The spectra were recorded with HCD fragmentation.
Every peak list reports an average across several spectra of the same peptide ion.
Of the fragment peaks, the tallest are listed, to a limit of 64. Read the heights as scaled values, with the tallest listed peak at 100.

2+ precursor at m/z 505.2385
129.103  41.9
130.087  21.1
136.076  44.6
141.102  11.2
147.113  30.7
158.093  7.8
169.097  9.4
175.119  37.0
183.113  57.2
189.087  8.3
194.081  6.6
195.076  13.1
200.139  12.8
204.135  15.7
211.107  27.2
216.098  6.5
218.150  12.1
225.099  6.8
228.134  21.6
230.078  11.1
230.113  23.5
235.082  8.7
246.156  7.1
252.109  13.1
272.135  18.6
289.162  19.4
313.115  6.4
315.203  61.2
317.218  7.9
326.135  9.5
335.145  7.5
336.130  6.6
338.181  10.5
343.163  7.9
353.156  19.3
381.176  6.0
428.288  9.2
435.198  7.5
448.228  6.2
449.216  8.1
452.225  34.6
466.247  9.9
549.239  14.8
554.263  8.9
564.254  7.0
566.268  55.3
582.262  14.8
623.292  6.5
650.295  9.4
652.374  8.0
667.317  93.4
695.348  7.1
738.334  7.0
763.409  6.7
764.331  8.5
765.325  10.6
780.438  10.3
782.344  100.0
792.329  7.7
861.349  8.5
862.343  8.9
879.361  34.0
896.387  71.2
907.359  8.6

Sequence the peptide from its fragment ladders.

Precursor neutral mass is 1008.462 Da (m/z 505.2385, charge state 2+).

Stepping through the y ions from the C-terminus, beginning from water plus a proton (19.018):
y1 175.119: +156.101 = R
y2 289.162: +114.043 = N
y3 452.225: +163.063 = Y
y4 566.268: +114.043 = N
y5 667.317: +101.049 = T
y6 782.344: +115.027 = D
y7 896.387: +114.043 = N
Last y -> MH+ (whole peptide): 113.08 = L/I

From a start of one proton (1.007), the b ions read from the N-terminal end:
b2 228.134: +227.127 = tentatively A + R, or L/I + N, or Q + V, order unknown
b3 343.163: +115.029 = D

The peptide matched here is LNDTNYNR; its mass is calculated as 1008.462 Da. Telling L from I takes more than these masses.

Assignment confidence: 0.99
Matched peaks:
| m/z | ion |
|---|---|
| 136.076 | immonium Y |
| 158.093 | y1-NH3 |
| 175.119 | y1 |
| 200.139 | a2 |
| 211.107 | b2-NH3 |
| 216.098 | int(TN) |
| 228.134 | b2 |
| 230.078 | int(ND) |
| 272.135 | y2-NH3 |
| 289.162 | y2 |
| 326.135 | b3-NH3 |
| 343.163 | b3 |
| 435.198 | y3-NH3 |
| 452.225 | y3 |
| 549.239 | y4-NH3 |
| 566.268 | y4 |
| 650.295 | y5-NH3 |
| 667.317 | y5 |
| 764.331 | y6-H2O |
| 782.344 | y6 |
| 879.361 | y7-NH3 |
| 896.387 | y7 |